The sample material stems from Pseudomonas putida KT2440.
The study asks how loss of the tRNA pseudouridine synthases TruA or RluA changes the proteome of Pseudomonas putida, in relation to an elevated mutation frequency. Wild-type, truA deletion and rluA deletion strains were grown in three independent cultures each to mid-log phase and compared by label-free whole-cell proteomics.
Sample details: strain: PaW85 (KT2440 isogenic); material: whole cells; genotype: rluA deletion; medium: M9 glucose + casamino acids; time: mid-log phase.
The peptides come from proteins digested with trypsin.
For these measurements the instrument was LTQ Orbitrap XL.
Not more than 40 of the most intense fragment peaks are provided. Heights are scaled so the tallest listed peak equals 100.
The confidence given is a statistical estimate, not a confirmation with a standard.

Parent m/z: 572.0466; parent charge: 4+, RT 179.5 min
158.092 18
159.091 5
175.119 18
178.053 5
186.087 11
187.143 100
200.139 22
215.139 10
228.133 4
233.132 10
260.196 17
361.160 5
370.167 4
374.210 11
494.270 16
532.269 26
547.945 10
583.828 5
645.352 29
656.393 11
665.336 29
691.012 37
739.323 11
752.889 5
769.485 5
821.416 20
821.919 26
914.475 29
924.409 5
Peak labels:
158.092,y1-NH3
159.091,imm. W
175.119,y1
187.143,a2
215.139,b2
494.270,y4
547.945,y14+++
691.012,y18+++
752.889,y13++
821.416,y14++
821.919,y14++ isotope
914.475,y16++
Interpretation: TLGWSVHDSLRDDLPVTAFR
Confidence in the match: 90%
Alternatives: none close
Backbone bonds with an ion: 6 of 19; Protein's organism: Pseudomonas putida; Observed mass: 2284.157 Da; Order not shown by the fragments: T1-L2, G3-W4, S5-V6, D8-V16, T17-F19